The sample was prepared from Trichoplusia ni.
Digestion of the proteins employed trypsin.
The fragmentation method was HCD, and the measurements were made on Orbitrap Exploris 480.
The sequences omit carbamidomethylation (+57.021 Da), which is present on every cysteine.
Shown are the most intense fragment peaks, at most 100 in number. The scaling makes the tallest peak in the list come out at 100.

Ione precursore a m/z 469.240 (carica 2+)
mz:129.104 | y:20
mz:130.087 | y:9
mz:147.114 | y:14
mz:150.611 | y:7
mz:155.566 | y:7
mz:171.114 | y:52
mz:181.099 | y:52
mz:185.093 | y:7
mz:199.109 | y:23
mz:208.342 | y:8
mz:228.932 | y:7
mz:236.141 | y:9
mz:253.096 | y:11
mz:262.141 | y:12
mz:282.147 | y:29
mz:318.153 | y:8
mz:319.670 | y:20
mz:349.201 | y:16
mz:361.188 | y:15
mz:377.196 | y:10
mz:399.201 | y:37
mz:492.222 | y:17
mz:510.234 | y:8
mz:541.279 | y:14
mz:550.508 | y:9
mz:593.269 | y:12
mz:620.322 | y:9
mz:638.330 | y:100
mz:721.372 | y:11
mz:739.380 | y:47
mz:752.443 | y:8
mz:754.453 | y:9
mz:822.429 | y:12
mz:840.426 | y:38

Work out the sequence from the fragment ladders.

The 2+ precursor ion, m/z 469.240, has neutral mass 936.465 Da.

y series | from C-terminus | start H2O + H+ (19.018):
y1 147.114: +128.096 = K
y2 262.141: +115.027 = D
y3 399.201: +137.060 = H
y5 541.279: +142.078 = a mass that would fit A + A
y6 638.330: +97.051 = P
y7 739.380: +101.050 = T
y8 840.426: +101.046 = T
Step from the final y ion to the whole peptide (MH+): 97.05 = P

These steps get as far as PTTP<gap 142.078>HDK, leaving the gaps open.

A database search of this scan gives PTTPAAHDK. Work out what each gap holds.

The gap of 142.078 is AA, calculated 142.074.
Calculated mass 936.466 Da; observed 936.465 Da.

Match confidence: very high
Annotated peaks:
y1-H2O 129.104
y1-NH3 130.087
y1 147.114
a2 171.114
b2-H2O 181.099
b2 199.109
internal-HD 253.096
y2 262.141
b3-H2O 282.147
y6 2+ 319.670
y7-H2O 2+ 361.188
internal-PAAH 377.196
y3 399.201
internal-PAAHD 492.222
y5 541.279
y6-H2O 620.322
y6 638.330
y7-H2O 721.372
y7 739.380
y8-H2O 822.429
y8 840.426